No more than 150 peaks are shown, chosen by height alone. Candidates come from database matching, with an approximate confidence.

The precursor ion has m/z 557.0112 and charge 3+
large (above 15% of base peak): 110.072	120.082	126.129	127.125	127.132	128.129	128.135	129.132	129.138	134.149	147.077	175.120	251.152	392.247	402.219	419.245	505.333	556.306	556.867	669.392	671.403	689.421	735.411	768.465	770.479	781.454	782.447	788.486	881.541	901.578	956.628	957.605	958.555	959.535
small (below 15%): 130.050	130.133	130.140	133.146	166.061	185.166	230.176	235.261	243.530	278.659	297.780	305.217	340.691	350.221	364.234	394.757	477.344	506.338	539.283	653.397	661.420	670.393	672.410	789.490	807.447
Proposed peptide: [+304.2071]-SLPSVLVIHLMR
Estimated confidence: confident
Theoretical neutral mass: 1668.0081 Da; Error: +2.2 ppm; Explained intensity: 77%; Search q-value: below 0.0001; Protein: Ubiquitin carboxyl-terminal hydrolase 24 (Usp24, B1AY13); Location: 1873-1884; Order taken from the database: P3-S4, L10-M11
Interpreted peaks: 110.07 imm. H | 126.13 reporter ion | 127.13 reporter ion | 127.13 reporter ion | 128.13 reporter ion | 128.14 reporter ion | 129.13 reporter ion | 129.14 reporter ion | 130.13 reporter ion | 130.14 reporter ion | 133.15 reporter ion | 134.15 reporter ion | 175.12 y1 | 251.15 internal IH | 278.66 y4 2+ | 305.22 whole tag | 350.22 internal VIH | 364.23 internal IHL | 392.25 b1 | 402.22 y3-NH3 | 419.25 y3 | 477.34 a2 | 505.33 b2 | 506.34 b2 M+1 | 539.28 y4-NH3 | 669.39 y5 | 670.39 y5 M+1 | 671.40 b4-H2O | 672.41 b4-H2O M+1 | 689.42 b4 | 768.47 y6 | 770.48 b5-H2O | 788.49 b5 | 789.49 b5 M+1 | 881.54 y7 | 901.58 b6

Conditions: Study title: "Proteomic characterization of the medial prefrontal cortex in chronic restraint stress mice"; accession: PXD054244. The biological material was derived from Mus musculus. The sample: material: medial prefrontal cortex. The protease here was trypsin. Acquired on Orbitrap Fusion Lumos.